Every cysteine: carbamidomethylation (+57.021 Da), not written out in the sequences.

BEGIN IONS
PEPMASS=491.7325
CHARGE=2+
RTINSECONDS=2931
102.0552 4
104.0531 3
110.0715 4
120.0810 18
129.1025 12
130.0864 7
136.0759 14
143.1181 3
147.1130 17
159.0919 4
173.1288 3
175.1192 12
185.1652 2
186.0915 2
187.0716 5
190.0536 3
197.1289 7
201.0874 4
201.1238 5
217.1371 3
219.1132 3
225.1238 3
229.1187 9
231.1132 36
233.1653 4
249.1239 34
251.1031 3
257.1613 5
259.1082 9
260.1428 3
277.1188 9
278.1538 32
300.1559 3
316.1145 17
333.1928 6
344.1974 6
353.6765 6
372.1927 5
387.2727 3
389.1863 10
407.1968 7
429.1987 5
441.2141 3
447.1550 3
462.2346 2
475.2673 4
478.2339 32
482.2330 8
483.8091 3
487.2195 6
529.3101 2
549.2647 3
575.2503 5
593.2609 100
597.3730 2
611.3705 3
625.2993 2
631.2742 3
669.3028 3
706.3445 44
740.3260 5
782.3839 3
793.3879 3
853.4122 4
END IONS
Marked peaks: 147.11 y1 +K | 278.15 y2 +M | 407.20 y3 +E | 478.23 y4 +A | 593.26 y5 +D | 706.34 y6 +I | 353.68 y6²⁺ | 853.41 y7 +F | 277.12 b2 +EF | 129.10 y1-H2O | 130.09 y1-NH3 | 260.14 y2-H2O | 389.19 y3-H2O | 575.25 y5-H2O | 259.11 b2-H2O | 372.19 b3-H2O | 487.22 b4-H2O | 102.06 a1 | 249.12 a2 | 187.07 DA internal | 201.09 AE internal | 201.12 ID-CO internal | 229.12 ID internal | 300.16 IDA internal | 316.11 DAE internal | 429.20 IDAE internal | 447.16 DAEM internal | 104.05 immonium M | 120.08 immonium F
Proposed peptide: EFIDAEMK - confident, 99%
Modified residues: none
Calculated mass: 981.4477 Da
Matched intensity: 70%
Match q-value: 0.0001
Observed mass: 981.450 Da
Order not fixed by the main ion series: none

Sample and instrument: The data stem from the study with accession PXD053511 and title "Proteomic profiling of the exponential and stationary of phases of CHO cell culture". Sample from Cricetulus griseus. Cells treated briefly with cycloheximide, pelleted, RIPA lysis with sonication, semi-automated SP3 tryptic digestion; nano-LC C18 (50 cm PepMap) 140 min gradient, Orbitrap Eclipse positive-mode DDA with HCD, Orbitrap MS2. Sample details: strain: CHO-K1GS (non-antibody producing); material: cell pellet; medium: CD FortiCHO with 4 mM L-glutamine; treatment: cycloheximide before harvest; dose: 100 µg/ml for 5 min; time: 96 h (exponential phase). Digestion: trypsin. Acquisition details: instrument Orbitrap Eclipse, fragmentation HCD.